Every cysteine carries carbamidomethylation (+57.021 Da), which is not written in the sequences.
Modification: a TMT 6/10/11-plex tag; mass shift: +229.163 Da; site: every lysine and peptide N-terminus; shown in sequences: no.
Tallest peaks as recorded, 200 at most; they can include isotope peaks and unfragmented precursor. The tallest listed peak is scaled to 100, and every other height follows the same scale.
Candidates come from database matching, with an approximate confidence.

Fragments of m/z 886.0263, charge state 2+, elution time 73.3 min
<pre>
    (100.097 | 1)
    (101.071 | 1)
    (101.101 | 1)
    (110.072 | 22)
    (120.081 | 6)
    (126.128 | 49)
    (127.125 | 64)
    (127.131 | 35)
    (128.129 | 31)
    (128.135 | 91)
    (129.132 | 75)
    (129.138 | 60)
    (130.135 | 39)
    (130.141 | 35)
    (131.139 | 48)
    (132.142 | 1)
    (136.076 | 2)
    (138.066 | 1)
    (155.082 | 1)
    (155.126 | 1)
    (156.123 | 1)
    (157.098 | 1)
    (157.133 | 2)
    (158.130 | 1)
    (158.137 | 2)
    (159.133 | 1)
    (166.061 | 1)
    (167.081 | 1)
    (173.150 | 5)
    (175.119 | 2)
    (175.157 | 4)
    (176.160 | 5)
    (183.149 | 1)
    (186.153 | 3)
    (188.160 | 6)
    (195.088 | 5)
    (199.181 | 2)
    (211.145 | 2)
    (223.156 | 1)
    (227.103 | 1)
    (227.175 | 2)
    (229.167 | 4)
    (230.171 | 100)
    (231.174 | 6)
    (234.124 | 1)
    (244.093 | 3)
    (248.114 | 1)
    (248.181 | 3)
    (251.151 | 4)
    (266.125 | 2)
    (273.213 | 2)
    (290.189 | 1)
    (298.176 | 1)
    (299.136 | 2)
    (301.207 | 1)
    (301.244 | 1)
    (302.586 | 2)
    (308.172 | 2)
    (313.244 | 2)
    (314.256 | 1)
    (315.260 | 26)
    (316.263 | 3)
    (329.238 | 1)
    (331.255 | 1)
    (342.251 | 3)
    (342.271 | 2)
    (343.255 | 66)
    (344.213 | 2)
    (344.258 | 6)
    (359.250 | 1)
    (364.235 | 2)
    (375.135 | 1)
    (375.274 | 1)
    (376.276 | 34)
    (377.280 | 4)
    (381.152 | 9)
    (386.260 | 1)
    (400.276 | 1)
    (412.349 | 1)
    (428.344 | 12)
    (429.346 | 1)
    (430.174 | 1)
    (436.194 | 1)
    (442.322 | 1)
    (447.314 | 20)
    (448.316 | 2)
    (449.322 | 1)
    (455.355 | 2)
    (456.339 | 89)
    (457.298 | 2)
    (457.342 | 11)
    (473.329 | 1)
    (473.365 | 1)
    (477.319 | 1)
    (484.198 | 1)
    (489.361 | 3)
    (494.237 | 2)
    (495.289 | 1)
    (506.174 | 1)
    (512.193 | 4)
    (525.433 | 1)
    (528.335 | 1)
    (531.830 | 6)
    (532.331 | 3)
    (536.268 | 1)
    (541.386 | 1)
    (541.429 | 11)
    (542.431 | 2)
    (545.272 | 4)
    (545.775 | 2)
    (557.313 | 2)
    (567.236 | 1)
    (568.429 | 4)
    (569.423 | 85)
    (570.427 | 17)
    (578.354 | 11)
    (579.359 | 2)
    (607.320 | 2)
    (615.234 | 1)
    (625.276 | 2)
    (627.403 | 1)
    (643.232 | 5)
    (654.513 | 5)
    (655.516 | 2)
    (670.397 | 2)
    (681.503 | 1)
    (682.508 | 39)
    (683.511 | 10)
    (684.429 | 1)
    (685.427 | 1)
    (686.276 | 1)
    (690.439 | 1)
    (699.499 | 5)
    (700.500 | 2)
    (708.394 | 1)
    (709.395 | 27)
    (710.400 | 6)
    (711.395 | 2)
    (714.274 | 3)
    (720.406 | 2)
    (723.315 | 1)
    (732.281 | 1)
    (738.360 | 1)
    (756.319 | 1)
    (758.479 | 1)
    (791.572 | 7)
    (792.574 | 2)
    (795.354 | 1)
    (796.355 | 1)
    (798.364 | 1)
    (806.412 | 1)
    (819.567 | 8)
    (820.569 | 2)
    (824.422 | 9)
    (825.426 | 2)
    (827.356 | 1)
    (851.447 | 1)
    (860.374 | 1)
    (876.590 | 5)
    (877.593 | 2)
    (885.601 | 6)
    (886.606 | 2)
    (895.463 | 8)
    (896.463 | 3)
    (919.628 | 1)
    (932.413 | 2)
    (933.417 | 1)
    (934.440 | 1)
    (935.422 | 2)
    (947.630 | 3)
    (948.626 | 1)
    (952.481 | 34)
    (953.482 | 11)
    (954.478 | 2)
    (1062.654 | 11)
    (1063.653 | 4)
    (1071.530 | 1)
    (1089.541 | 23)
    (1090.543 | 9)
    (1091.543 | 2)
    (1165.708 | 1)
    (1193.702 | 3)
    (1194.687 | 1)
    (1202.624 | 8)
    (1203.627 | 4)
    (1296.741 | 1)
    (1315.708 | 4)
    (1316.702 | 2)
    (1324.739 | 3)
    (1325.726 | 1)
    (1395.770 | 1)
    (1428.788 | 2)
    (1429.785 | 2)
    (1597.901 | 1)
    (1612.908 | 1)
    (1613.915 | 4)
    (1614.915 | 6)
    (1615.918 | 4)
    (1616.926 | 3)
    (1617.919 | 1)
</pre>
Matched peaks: 376.276: y1 +K; 447.314: y2 +A; 578.354: y3 +M; 709.395: y4 +M; 824.422: y5 +D; 895.463: y6 +A; 952.481: y7 +G; 1089.541: y8 +H; 545.272: y8^2+; 1202.624: y9 +L; 1315.708: y10 +L; 1428.788: y11 +L; 343.255: b1 +L; 456.339: b2 +L; 569.423: b3 +L; 682.508: b4 +L; 819.567: b5 +H; 876.590: b6 +G; 947.630: b7 +A; 1062.654: b8 +D; 531.830: b8^2+; 1193.702: b9 +M; 1324.739: b10 +M; 1395.770: b11 +A; 359.250: y1-NH3; 806.412: y5-H2O; 1071.530: y8-H2O; 536.268: y8-H2O^2+; 315.260: a1; 428.344: a2; 541.429: a3; 654.513: a4; 791.572: a5; 919.628: a7; 1296.741: a10; 195.088: internal HG; 199.181: internal LL-CO; 223.156: internal LH-CO; 227.175: internal LL; 244.093: internal GAD; 251.151: internal LH; 266.125: internal HGA; 308.172: internal LHG; 364.235: internal LLH; 375.135: internal GADM; 381.152: internal HGAD; 477.319: internal LLLH; 110.072: H immonium; 230.171: intact tag; 126.128: reporter; 127.125: reporter; 127.131: reporter; 128.129: reporter; 128.135: reporter; 129.132: reporter; 129.138: reporter; 130.135: reporter; 130.141: reporter; 131.139: reporter; 132.142: reporter isotope; 231.174: intact tag isotope; 316.263: a1 isotope; 344.258: b1 isotope; 377.280: y1 isotope; 429.346: a2 isotope; 448.316: y2 isotope; 449.322: y2 2nd isotope; 457.342: b2 isotope; 532.331: b8^2+ isotope; 542.431: a3 isotope; 545.775: y8^2+ isotope; 570.427: b3 isotope; 579.359: y3 isotope; 655.516: a4 isotope; 683.511: b4 isotope; 710.400: y4 isotope; 792.574: a5 isotope; 820.569: b5 isotope; 825.426: y5 isotope; 877.593: b6 isotope; 896.463: y6 isotope; 948.626: b7 isotope; 953.482: y7 isotope; 954.478: y7 2nd isotope; 1063.653: b8 isotope; 1090.543: y8 isotope; 1091.543: y8 2nd isotope; 1203.627: y9 isotope; 1316.702: y10 isotope; 1429.785: y11 isotope
Best candidate: LLLLHGADMMAK
ID confidence: 99%
Not ruled out: none
Mods: only the fixed ones
Formula: C74[13C]8H141N17[15N]2O19S2
Calculated mass: 1770.0302 Da
Precursor mass error: +4.4 ppm
Matched intensity: 88%
Cleavages seen: 11 of 11
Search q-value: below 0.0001
Protein's organism: Mus musculus
Measured neutral mass: 1770.038 Da

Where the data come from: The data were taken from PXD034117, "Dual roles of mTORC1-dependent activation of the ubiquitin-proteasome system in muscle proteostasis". The sample was prepared from Mus musculus. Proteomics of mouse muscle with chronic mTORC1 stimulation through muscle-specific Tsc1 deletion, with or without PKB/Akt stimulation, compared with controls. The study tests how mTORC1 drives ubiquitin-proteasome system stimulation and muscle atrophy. The sample: material: skeletal muscle. Cleaved with trypsin. Instrument of acquisition: Q Exactive HF.